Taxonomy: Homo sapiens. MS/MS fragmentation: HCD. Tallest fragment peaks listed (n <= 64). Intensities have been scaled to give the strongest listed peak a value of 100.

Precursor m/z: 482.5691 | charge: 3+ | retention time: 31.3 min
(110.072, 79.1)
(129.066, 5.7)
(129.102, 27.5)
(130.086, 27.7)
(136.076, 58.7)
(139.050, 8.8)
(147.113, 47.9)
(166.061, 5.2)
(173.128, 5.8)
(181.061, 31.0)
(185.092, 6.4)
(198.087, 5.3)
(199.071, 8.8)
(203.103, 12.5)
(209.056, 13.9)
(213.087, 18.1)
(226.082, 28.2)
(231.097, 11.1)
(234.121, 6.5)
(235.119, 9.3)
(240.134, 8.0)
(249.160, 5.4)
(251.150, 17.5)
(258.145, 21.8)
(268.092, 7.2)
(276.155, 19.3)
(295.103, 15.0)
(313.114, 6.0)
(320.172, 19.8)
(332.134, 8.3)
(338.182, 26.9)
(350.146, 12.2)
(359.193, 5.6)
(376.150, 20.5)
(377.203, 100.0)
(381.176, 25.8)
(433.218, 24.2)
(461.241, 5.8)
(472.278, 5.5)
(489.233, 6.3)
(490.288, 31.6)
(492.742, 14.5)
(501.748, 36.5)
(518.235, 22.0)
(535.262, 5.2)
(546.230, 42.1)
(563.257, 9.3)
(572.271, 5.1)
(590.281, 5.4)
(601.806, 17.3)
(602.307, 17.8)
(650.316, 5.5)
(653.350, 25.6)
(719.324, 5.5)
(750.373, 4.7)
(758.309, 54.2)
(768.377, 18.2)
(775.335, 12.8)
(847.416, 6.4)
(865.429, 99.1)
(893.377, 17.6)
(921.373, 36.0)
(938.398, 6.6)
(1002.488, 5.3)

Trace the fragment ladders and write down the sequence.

The precursor m/z of 482.5691 at charge 3+ translates to a neutral mass of 1444.685 Da.

Starting from water plus a proton (19.018), the y series reads from the C-terminus:
y1 147.113: +128.095 = K
y2 276.155: +129.042 = E
y3 377.203: +101.048 = T
y4 490.288: +113.085 = L/I
y5 653.350: +163.062 = Y
y6 768.377: +115.027 = D
y7 865.429: +97.052 = P
y8 1002.488: +137.059 = H
Last y ion to whole peptide (MH+): 443.20 = a gap, not read here

These singly charged ions give only part of the sequence: <443.20>HPDYLTEK. L stands for leucine or isoleucine, which have the same mass.

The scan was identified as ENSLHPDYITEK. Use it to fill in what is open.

443.20: ENSL, 443.202 by calculation
The whole peptide comes to 1444.683 Da, against 1444.685 measured.

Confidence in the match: almost certain
Identified fragments: y3 = 377.203, y7 = 865.429, imm(H) = 110.072, imm(Y) = 136.076, y1 = 147.113, y8^2+ = 501.748, y4 = 490.288, b2-H2O = 226.082, y1-NH3 = 130.086, y1-H2O = 129.102, int(SLH) = 338.182, y5 = 653.350, y7^2+ = 433.218, y2-H2O = 258.145, int(PDY) = 376.150, int(SLH-H2O) = 320.172, y2 = 276.155, y6 = 768.377, int(PD) = 213.087, y10^2+ 13C = 602.307, int(LH) = 251.150, y10^2+ = 601.806, y8-H2O^2+ = 492.742, b7-H2O = 775.335, int(TE-CO) = 203.103, int(HPD) = 350.146, int(TE) = 231.097, int(HP) = 235.119, b5-H2O = 563.257, b8-H2O = 938.398, int(PD-CO) = 185.092, y7-H2O = 847.416, int(PDYI) = 489.233, b3-H2O = 313.114, y3-H2O = 359.193, y11-NH3^2+ = 650.316, y4-H2O = 472.278, int(PDYITE) = 719.324, int(PDYIT) = 590.281, y8 = 1002.488, y6-H2O = 750.373